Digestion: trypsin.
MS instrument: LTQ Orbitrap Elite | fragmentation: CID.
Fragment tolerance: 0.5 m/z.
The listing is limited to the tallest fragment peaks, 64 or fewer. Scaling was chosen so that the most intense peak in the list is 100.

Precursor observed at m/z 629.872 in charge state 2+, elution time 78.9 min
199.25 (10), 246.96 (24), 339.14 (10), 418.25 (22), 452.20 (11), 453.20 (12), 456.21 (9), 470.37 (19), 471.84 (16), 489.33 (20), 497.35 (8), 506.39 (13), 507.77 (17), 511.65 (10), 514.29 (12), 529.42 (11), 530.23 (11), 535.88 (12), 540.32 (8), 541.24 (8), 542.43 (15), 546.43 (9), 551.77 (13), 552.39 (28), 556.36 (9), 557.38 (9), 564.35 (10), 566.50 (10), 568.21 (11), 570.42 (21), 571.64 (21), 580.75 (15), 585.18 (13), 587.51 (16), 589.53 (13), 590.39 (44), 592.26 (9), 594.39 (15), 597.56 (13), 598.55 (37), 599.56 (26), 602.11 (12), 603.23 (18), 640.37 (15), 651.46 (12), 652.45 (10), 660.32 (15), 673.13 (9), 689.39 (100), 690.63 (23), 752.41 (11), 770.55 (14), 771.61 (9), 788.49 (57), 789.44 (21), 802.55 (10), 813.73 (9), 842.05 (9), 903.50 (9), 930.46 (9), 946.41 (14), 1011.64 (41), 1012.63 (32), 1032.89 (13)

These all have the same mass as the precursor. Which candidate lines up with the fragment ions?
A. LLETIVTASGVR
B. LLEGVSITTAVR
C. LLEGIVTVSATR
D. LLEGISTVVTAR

Answer: A (LLETIVTASGVR). The counts of b and y ions that match are 10 for A, 6 for B, 3 for C and 4 for D.

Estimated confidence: almost certain
Matched peaks: 689.39 y7, 590.39 y6, 552.39 b5-H2O, 418.25 y4, 570.42 b5, 489.33 y5, 542.43 a5, 770.55 b7, 651.46 b6-H2O, 752.41 b7-H2O, 802.55 y8, 199.25 a2, 903.50 y9, 771.61 b7 iso1